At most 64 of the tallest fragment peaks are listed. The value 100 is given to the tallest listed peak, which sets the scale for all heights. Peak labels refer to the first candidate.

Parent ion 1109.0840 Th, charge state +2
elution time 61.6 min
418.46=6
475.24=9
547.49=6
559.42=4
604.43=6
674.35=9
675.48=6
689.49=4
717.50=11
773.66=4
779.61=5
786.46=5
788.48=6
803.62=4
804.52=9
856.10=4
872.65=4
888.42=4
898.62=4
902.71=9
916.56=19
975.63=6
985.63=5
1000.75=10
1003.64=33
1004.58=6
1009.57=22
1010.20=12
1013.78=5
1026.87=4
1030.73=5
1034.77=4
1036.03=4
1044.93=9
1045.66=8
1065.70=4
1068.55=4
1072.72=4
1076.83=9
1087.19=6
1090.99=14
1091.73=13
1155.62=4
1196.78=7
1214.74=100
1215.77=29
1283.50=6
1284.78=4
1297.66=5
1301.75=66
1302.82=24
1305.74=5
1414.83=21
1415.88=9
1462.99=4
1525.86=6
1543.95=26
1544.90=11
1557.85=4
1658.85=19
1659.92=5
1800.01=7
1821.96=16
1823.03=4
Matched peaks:
418.46,y4
547.49,y5
559.42,b5
674.35,b6
773.66,y7
786.46,b7-NH3
898.62,b8-H2O
902.71,y8 or y16-H2O²⁺
916.56,b8
975.63,a9
985.63,b9-H2O
1000.75,y18-H2O²⁺
1003.64,b9
1004.58,b9 isotope
1009.57,y18²⁺
1030.73,y9
1044.93,y19²⁺
1072.72,a10
1196.78,y11-H2O
1214.74,y11
1215.77,y11 isotope
1284.78,y12-NH3
1297.66,b12-H2O
1301.75,y12
1302.82,y12 isotope
1414.83,y13
1415.88,y13 isotope
1525.86,y14-H2O
1543.95,y14
1544.90,y14 isotope
1557.85,b14
1658.85,y15
1659.92,y15 isotope
1800.01,b16
1821.96,y16
1823.03,y16 isotope
Candidate sequences:
#1 KAPVYDELSPSQELLETGIK [0.99]
PTMs: none; Monoisotopic mass: 2216.1576 Da; Precursor mass error: -1.9 ppm; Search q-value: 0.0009; Observed mass: 2216.153 Da; Order not fixed by the main ion series: P3-V4, P10-S11, Q12-E13, T17-K20

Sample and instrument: Sample conditions: organism: groundwater microbial community; material: filtered groundwater biomass; setting: high-CO2 cold-water geyser groundwater; extract: SDS protein extract, in-gel tryptic digest. The protein sample was treated with trypsin for digestion. Tandem mass spectra were obtained on LTQ Orbitrap Elite by means of CID fragmentation. Expect fragment mass errors of up to 0.5 m/z.